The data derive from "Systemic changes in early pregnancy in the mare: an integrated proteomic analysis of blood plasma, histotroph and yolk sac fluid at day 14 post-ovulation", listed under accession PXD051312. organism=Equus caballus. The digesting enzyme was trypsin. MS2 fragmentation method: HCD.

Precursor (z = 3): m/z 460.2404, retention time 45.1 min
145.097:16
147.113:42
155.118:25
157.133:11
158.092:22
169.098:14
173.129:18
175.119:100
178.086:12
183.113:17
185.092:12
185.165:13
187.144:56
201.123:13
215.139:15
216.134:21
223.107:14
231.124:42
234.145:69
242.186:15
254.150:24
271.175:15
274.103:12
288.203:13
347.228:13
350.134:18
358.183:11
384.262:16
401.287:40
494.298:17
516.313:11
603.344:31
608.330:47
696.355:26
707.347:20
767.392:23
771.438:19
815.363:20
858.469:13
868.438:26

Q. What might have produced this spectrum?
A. YSNRSPASDILR
Estimated probability: 0.99
Lower-ranked matches: none in contention

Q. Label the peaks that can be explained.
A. 158.092 = y1-NH3 | 175.119 = y1 | 223.107 = a2 | 271.175 = y2-NH3 | 274.103 = int(ASD) | 288.203 = y2 | 358.183 = int(SNR) | 384.262 = y3-NH3 | 401.287 = y3 | 516.313 = y4 | 603.344 = y5 | 608.330 = y11^2+ | 771.438 = y7 | 858.469 = y8
Another precursor seems to contribute: KAALKTASDFISK [z=3] - 147.113 = y1 | 234.145 = y2 | 347.228 = y3 | 494.298 = y4 | 696.355 = y6 | 767.392 = y7 | 868.438 = y8